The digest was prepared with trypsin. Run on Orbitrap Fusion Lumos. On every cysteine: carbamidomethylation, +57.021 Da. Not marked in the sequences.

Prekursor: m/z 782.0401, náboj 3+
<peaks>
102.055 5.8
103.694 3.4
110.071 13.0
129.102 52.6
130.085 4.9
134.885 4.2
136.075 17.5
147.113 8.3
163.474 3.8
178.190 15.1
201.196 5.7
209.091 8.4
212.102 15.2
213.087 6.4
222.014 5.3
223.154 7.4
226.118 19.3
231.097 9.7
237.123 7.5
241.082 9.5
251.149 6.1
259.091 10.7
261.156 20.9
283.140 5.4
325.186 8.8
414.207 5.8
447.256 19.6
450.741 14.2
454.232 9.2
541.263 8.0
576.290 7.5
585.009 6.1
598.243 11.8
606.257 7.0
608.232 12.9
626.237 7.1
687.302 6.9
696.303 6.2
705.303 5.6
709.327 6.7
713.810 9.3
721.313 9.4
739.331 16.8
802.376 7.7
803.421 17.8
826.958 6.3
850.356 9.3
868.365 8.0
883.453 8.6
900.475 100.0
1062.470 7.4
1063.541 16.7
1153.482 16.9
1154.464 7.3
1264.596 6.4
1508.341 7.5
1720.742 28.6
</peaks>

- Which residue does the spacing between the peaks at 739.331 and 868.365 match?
  The separation is 129.034, consistent with glutamate (E) at residue mass 129.043.

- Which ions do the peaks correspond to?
  147.113 y1, 261.156 y2, 447.256 y4, 576.290 y5, 803.421 y7, 900.475 y8, 450.741 y8++, 1063.541 y9, 259.091 b2, 626.237 b5, 739.331 b6, 868.365 b7, 1153.482 b10, 129.102 y1-H2O, 130.085 y1-NH3, 883.453 y8-NH3, 241.082 b2-H2O, 608.232 b5-H2O, 721.313 b6-H2O, 850.356 b7-H2O, 713.810 b12-H2O++, 102.055 a1, 231.097 a2, 598.243 a5, 212.102 internal PN, 223.154 internal HL-CO, 251.149 internal HL, 325.186 internal PNL, 414.207 internal NGNK, 541.263 internal PNLES, 110.071 imm. H, 136.075 imm. Y

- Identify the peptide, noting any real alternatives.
  - EETEHLENGNKYPNLESVNK	0.99

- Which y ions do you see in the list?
  y1, y2, y4, y5, y7, y8 and y9.